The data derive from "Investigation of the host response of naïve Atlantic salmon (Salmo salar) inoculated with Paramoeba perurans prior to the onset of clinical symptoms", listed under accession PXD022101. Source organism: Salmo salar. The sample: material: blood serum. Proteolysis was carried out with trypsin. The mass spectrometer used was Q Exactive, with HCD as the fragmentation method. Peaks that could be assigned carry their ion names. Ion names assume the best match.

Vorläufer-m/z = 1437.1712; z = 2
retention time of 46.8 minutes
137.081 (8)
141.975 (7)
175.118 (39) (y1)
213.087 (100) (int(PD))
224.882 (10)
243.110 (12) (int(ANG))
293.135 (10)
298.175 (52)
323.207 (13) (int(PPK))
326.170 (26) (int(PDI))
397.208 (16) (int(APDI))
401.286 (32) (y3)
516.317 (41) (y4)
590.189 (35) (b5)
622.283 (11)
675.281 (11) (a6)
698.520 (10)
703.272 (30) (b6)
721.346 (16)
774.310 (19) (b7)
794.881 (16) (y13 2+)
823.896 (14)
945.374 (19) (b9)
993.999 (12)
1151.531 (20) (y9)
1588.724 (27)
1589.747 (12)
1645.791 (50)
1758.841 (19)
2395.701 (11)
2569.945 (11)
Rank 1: C(pyrocam)YAPDIANGAVIGPPKDNYNEDDILR
Estimated probability: 35%
Runners-up: -
Measured neutral mass: 2872.328 Da